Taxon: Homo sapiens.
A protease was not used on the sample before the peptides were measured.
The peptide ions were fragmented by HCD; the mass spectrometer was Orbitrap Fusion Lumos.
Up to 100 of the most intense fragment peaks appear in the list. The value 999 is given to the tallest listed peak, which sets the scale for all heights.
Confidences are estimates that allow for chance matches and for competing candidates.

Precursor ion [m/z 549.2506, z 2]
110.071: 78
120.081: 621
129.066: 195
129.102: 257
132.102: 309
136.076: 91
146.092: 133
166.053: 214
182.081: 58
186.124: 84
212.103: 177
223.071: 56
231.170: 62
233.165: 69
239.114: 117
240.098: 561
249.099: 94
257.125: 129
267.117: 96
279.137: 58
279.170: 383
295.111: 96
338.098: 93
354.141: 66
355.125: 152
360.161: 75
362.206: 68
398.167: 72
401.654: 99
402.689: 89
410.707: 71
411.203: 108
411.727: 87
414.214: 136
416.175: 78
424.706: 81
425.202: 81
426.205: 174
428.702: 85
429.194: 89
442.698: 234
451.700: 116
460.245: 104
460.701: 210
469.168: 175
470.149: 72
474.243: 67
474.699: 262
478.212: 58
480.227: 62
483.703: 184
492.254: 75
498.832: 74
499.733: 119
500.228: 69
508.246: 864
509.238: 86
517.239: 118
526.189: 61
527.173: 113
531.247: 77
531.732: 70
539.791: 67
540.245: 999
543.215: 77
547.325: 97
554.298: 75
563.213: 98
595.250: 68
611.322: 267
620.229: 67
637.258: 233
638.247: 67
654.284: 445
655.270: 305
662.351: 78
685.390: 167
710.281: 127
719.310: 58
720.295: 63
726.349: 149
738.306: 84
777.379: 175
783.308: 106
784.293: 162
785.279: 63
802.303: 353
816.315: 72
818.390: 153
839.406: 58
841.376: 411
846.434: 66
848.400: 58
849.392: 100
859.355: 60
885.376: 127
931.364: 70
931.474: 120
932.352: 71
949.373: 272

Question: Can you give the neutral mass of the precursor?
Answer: Neutral mass = 2 × (m/z − 1.00728) = 1096.487 Da.

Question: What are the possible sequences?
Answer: QQDDGKM[Oxidation]FI [99%]

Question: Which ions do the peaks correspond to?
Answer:
120.081 imm F
132.102 y1
186.124 int GK
239.114 b2-H2O
240.098 b2-NH3
257.125 b2
267.117 int M[Oxidation]F-CO
279.170 y2
295.111 int M[Oxidation]F
354.141 b3-H2O
355.125 b3-NH3
362.206 y3-CH4SO
401.654 b7-NH3^2
416.175 int DDGK
426.205 y3
469.168 b4-H2O
470.149 b4-NH3
474.699 b8-H2O^2
480.227 int GKM[Oxidation]F
483.703 b8^2
526.189 b5-H2O
527.173 b5-NH3
540.245 precursor-H2O^2
547.325 y5-CH4SO
554.298 y4
611.322 y5
654.284 b6-H2O
655.270 b6-NH3
662.351 y6-CH4SO
726.349 y6
777.379 y7-CH4SO
802.303 b7-NH3
841.376 y7
949.373 b8-NH3